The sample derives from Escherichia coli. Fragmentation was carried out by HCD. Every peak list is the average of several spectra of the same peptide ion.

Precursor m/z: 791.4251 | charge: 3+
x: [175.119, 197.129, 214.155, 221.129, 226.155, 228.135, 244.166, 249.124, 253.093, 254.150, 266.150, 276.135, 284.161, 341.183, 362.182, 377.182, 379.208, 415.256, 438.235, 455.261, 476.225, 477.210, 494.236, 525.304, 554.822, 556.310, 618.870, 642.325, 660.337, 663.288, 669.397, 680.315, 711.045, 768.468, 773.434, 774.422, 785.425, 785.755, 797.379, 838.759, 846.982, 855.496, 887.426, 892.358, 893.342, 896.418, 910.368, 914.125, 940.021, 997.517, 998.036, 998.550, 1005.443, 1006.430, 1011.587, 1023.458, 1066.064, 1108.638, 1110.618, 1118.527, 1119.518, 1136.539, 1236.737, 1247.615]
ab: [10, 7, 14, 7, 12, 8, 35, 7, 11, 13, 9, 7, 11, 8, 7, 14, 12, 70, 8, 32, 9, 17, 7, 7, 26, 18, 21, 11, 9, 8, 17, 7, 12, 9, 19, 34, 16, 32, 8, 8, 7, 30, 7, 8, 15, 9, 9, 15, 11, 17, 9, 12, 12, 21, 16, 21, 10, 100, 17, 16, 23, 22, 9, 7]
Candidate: QIHDWN(+0.98)DLIKPGVSVITPNPK
Est. probability: 99%
Lower-ranked matches: none
Protein: Sulfate-binding protein (sbp, P0AG78)
Protein positions: 127-147
Organism: Escherichia coli
Residues the ladder does not order: Q1-I2, N6-D7, G12-V13, P18-N19, P20-K21
What each peak is:
- y11, 1108.638
- y2, 244.166
- y4, 455.261
- precursor-NH3+++, 785.755
- y8, 855.496
- y11++, 554.822
- b9-NH3, 1119.518
- b9, 1136.539
- b8, 1023.458
- y12++, 618.870
- b8-NH3, 1006.430
- y5, 556.310
- y6, 669.397
- b4-NH3, 477.210
- precursor-H2O+++, 785.425
- b9-H2O, 1118.527
- y10, 1011.587
- b7-NH3, 893.342
- a2, 214.155
- internal PGV, 254.150
- y2-H2O, 226.155
- y19+++, 711.045
- b3, 379.208
- b8-H2O, 1005.443
- internal HD, 253.093
- y17++, 940.021
- y19++, 1066.064
- y12, 1236.737
- b4-H2O, 476.225
- b7, 910.368
- y7, 768.468
- y4++, 228.135
- b7-H2O, 892.358
- b5-NH3, 663.288
- y3-NH3, 341.183
- y4-NH3, 438.235
- b3-NH3, 362.182
- y16++, 846.982
- b10-NH3, 1247.615
- b4, 494.236
- b5, 680.315